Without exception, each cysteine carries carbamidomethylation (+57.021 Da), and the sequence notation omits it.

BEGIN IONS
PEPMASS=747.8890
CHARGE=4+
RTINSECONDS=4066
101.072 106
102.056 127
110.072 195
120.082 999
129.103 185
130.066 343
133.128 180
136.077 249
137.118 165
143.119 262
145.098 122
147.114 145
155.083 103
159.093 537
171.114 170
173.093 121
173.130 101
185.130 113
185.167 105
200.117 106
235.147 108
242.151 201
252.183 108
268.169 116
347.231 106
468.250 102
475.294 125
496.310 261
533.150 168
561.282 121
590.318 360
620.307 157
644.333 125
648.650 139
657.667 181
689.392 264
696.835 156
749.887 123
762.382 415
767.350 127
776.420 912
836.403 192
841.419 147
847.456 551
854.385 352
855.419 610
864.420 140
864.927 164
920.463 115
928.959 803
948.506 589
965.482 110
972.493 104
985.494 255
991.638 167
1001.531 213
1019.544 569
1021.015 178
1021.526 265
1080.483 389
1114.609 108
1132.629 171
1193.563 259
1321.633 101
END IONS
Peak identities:
101.072: imm Q
110.072: imm H
120.082: imm F
129.103: b2++
143.119: int VA-CO
145.098: int AT-CO
147.114: y1
155.083: int AT-H2O
159.093: imm W
171.114: int VA
173.093: int AT
185.130: int AL
347.231: y3
475.294: y4
496.310: b9++
533.150: int PCCD
590.318: y5
689.392: y6
762.382: b13++
776.420: y7
847.456: y8
855.419: b14++
928.959: b15++
948.506: y9
985.494: b16++
1001.531: y10-H2O
1019.544: y10
1021.015: b17++
1021.526: b17++ iso1
1114.609: y11-H2O
1132.629: y11
Rank 1: KKVTHVALNPCCDWFLATASVDQTVK
Match confidence: almost certain, 99%
Other contenders: -
Mods: only the fixed ones
Chemical formula: C132H210N36O39S2
Precursor mass error: +9.1 ppm
Intensity explained: 65%
Bonds covered: 14 of 25
From protein: DNA damage-binding protein 2 (DDB2, Q92466)
Protein positions: 243-268
Protein's organism: Homo sapiens
Neutral mass: 2987.527 Da

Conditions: The sample material stems from Homo sapiens. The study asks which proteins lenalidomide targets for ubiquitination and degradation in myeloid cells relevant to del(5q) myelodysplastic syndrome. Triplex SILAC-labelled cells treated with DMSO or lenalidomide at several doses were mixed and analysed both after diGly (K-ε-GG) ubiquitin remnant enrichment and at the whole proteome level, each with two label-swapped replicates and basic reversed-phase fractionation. The digestion used trypsin. Note that fragmentation was by HCD.